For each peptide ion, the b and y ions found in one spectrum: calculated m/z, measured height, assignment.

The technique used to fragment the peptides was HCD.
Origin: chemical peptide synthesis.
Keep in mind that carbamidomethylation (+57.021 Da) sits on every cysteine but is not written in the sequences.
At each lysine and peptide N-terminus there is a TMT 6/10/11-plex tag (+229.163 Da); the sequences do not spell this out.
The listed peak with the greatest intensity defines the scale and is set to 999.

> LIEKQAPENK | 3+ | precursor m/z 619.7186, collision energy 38
* {343.254, 480} [b1]
* {358.711, 120} [y4 2+]
* {376.276, 250} [y1]
* {394.229, 20} [y5 2+]
* {456.338, 200} [b2]
* {471.823, 290} [b4 2+]
* {490.319, 330} [y2]
* {535.852, 859} [b5 2+]
* {571.371, 849} [b6 2+]
* {585.381, 220} [b3]
* {636.887, 190} [y7 2+]
* {684.419, 140} [b8 2+]
* {701.409, 190} [y8 2+]
* {716.414, 999} [y4]
* {741.440, 100} [b9 2+]
* {757.951, 280} [y9 2+]
* {787.451, 270} [y5]
* {915.510, 90} [y6]
* {942.639, 30} [b4]
* {1070.697, 60} [b5]
* {1141.734, 60} [b6]

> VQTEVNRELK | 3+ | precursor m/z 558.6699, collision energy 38
* {329.239, 100} [b1]
* {376.276, 360} [y1]
* {457.297, 80} [b2]
* {489.360, 230} [y2]
* {494.311, 170} [y6 2+]
* {528.804, 110} [b7 2+]
* {558.345, 999} [b3]
* {558.832, 180} [y7 2+]
* {593.325, 80} [b8 2+]
* {609.356, 30} [y8 2+]
* {618.402, 130} [y3]
* {649.867, 50} [b9 2+]
* {673.385, 140} [y9 2+]
* {687.387, 230} [b4]
* {786.456, 80} [b5]

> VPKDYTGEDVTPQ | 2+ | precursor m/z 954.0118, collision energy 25
* {244.129, 300} [y2]
* {329.239, 150} [b1]
* {345.177, 80} [y3]
* {674.879, 40} [b8 2+]
* {732.393, 280} [b9 2+]
* {781.927, 260} [b10 2+]
* {789.896, 20} [y12 2+]
* {832.451, 999} [b11 2+]
* {880.977, 30} [b12 2+]
* {898.576, 60} [b4]
* {1009.447, 30} [y9]
* {1463.778, 20} [b9]
* {1562.847, 30} [b10]
* {1578.785, 40} [y12]
* {1663.894, 60} [b11]

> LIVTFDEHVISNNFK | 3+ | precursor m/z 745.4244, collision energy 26
* {343.254, 50} [b1]
* {376.276, 210} [y1]
* {456.338, 40} [b2]
* {523.344, 70} [y2]
* {555.407, 30} [b3]
* {592.829, 929} [b8 2+]
* {594.340, 80} [y8 2+]
* {637.387, 100} [y3]
* {642.363, 999} [b9 2+]
* {658.862, 170} [y9 2+]
* {698.906, 470} [b10 2+]
* {716.375, 50} [y10 2+]
* {742.422, 150} [b11 2+]
* {751.430, 160} [y4]
* {799.443, 80} [b12 2+]
* {838.462, 549} [y5]
* {856.464, 90} [b13 2+]
* {918.550, 210} [b6]
* {929.999, 80} [b14 2+]
* {946.509, 40} [y14 2+]
* {951.546, 559} [y6]
* {1047.592, 210} [b7]
* {1050.615, 140} [y7]
* {1184.651, 20} [b8]

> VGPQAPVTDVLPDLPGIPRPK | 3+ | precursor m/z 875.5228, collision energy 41
* {329.239, 150} [b1]
* {376.276, 330} [y1]
* {386.260, 150} [b2]
* {473.328, 370} [y2]
* {497.324, 110} [y7 2+]
* {553.866, 320} [y8 2+]
* {611.371, 460} [b4]
* {659.906, 190} [y10 2+]
* {682.409, 999} [b5]
* {726.482, 140} [y4]
* {878.530, 140} [b7]
* {993.641, 410} [y7]
* {1094.604, 639} [b9]
* {1106.725, 719} [y8]
* {1193.673, 140} [b10]
* {1221.752, 80} [y9]
* {1306.757, 80} [b11]
* {1318.804, 709} [y10]
* {1431.889, 80} [y11]

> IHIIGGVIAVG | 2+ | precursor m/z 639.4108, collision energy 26
* {175.108, 30} [y2]
* {246.145, 10} [y3]
* {359.229, 10} [y4]
* {410.766, 200} [b6 2+]
* {460.300, 679} [b7 2+]
* {480.313, 10} [b2]
* {516.842, 649} [b8 2+]
* {552.361, 999} [b9 2+]
* {593.397, 30} [b3]
* {601.895, 70} [b10 2+]
* {706.481, 40} [b4]
* {763.503, 10} [b5]
* {820.524, 40} [b6]
* {919.593, 120} [b7]
* {1032.677, 60} [b8]
* {1103.714, 70} [b9]